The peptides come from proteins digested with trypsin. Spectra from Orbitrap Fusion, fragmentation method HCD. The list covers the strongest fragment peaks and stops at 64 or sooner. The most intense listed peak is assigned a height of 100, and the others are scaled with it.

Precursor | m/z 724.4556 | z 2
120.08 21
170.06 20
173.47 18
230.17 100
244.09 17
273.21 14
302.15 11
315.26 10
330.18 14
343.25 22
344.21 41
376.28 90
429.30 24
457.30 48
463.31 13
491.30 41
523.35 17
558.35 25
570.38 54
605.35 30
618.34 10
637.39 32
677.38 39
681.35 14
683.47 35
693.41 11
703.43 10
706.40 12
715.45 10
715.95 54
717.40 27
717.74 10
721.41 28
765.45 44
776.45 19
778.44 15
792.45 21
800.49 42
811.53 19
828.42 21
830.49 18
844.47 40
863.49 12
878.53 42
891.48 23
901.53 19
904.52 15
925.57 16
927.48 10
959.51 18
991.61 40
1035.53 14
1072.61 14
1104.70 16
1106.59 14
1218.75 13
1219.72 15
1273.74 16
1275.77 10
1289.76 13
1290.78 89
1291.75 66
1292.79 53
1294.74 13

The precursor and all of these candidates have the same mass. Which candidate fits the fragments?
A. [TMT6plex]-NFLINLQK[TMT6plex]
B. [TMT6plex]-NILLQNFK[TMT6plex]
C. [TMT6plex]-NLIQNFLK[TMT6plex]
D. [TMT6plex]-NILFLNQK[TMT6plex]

B = [TMT6plex]-NILLQNFK[TMT6plex]. Matched b and y ions stand at 4 for A, 13 for B, 8 for C and 8 for D.

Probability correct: 0.99
Peaks accounted for: {"imm(F)": 120.08, "intact tag": 230.17, "b1": 344.21, "y1": 376.28, "a2": 429.30, "b2": 457.30, "y2": 523.35, "b3": 570.38, "y3": 637.39, "b4": 683.47, "precursor-H2O++": 715.45, "precursor-NH3++": 715.95, "y4": 765.45, "b5": 811.53, "y5": 878.53, "b6": 925.57, "y6": 991.61, "y7": 1104.70}